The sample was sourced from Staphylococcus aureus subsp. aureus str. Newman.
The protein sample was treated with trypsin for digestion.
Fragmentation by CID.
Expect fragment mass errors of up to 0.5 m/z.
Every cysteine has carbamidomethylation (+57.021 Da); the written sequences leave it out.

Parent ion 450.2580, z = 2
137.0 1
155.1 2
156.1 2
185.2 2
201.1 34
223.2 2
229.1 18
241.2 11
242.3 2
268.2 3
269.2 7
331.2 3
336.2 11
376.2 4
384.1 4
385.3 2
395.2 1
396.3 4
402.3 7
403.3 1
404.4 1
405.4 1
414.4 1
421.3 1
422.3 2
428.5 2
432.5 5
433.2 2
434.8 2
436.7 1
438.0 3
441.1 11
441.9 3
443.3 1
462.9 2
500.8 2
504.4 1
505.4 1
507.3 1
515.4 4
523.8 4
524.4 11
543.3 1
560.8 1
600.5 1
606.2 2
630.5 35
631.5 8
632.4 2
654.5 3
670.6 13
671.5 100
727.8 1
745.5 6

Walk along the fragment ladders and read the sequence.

With a charge of 2+, the precursor at m/z 450.2580 amounts to 898.501 Da as a neutral molecule.

Here is the y series, read from the C-terminus and starting from water plus a proton (19.018):
y 268.2: +249.2 = residues not identified by this step
y 396.3: +128.1 = K/Q
y 524.4: +128.1 = K/Q
y 671.5: +147.1 = F
Between the last y ion and the whole peptide (MH+): 228.0 = maybe D + L/I, or E + V, or M + P, or N + N; order not shown

b-ion series, N-terminus onward, starting at 1.007 (a proton):
b2 229.1: +228.1 = maybe D + L/I, or E + V, or M + P, or N + N; order not shown
b3 376.2: +147.1 = F
b 745.5: +369.3 = residues not identified by this step
From the final b ion to the whole peptide (MH+ minus water): 136.0 = residues not identified by this step

b 745.5 plus y 268.2 differs from the neutral mass plus two protons by 113.2 = L/I

Partial sequence: {228.1}F(K/Q)(K/Q)L{136.0}. L stands for leucine or isoleucine, which have the same mass.

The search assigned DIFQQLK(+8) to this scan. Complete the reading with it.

DI weighs 228.111, for the gap of 228.1.
K(+8) weighs 136.109, for the gap of 136.0.
Total: 898.500 Da calculated, 898.501 Da from the precursor.

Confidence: very high, 99%
Fragment matches: 671.5 [y5], 201.1 [a2], 229.1 [b2], 336.2 [y5++], 524.4 [y4], 441.1 [parent-H2O++], 745.5 [b6], 396.3 [y3], 376.2 [b3], 654.5 [y5-NH3], 268.2 [y2]